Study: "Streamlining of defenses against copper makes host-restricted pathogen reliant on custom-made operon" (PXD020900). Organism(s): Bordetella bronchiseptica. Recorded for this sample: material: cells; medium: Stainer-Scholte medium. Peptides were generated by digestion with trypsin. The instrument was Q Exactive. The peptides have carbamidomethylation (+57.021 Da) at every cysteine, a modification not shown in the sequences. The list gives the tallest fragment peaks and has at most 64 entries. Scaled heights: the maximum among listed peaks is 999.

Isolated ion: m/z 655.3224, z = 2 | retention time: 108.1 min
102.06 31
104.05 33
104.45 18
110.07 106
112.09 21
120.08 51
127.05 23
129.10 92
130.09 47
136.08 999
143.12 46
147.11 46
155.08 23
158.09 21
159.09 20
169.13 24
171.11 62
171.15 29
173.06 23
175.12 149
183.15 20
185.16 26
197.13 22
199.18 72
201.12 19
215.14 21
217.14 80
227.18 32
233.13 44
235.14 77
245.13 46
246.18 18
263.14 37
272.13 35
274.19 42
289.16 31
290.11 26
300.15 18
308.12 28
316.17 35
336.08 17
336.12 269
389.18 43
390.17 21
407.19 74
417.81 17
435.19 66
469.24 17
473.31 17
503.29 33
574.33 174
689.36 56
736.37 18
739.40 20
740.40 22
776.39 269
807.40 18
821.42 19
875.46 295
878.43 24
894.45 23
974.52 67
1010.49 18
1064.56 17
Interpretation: GDYVVSDATLNR
ID confidence: 0.99
Modified residues: none | Molecular formula: C55H88N16O21 | Theoretical neutral mass: 1308.6310 Da | Bonds covered: 9 of 11 | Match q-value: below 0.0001 | Species: Bordetella bronchiseptica | Residues the ladder does not order: G1-D2, T9-L10
Annotation: 175.12 y1, 289.16 y2, 503.29 y4, 574.33 y5, 689.36 y6, 776.39 y7, 875.46 y8, 974.52 y9, 173.06 b2, 336.12 b3, 435.19 b4, 158.09 y1-NH3, 272.13 y2-NH3, 308.12 a3, 407.19 a4, 197.13 int(TL-H2O), 215.14 int(TL), 235.14 int(YV-CO), 263.14 int(YV), 112.09 imm R-NH3, 136.08 imm Y
Likely interfering peptide: VAEMAASYPDVR (2+, m/z 654.82): 171.11 b2, 274.19 y2, 300.15 b3, 736.37 y6, 807.40 y7, 878.43 y8